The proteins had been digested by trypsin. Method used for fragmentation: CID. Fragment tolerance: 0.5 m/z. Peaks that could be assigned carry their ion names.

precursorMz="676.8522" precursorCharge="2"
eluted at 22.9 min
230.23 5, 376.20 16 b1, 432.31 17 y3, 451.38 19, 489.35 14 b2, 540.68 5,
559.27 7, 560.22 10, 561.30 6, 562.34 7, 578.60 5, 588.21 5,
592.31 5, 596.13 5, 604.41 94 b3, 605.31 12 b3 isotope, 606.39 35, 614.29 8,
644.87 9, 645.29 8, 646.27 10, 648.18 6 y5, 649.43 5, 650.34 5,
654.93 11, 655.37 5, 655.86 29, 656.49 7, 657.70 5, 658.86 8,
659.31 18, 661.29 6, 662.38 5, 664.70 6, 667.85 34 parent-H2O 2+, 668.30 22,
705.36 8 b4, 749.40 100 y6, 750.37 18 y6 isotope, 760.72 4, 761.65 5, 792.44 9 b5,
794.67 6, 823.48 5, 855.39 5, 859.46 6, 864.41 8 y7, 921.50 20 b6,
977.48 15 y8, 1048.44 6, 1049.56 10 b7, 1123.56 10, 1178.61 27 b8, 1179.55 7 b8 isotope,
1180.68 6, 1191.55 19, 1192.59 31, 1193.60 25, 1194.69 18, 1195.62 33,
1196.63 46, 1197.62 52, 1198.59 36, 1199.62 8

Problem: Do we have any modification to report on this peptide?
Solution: Yes, report a TMTpro tag on the N-terminus.

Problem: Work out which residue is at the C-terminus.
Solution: R, arginine.

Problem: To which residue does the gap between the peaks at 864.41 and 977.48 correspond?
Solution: Measured gap 113.07 versus residue mass 113.08: a match to leucine or isoleucine (L/I).

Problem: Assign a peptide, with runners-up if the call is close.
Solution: [TMTpro]-ALDTSEQER (confidence 0.99)

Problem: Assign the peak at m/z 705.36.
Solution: The ion observed at m/z 705.36 is b4. It represents the first 4 residues (ALDT), charge 1+.

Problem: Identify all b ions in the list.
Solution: b1, b2, b3, b4, b5, b6, b7 and b8.

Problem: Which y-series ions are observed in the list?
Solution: y3, y5, y6, y7 and y8.

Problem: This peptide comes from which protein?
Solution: E3 ubiquitin-protein ligase RFWD3 (RFWD3, Q6PCD5), residues 349 to 357.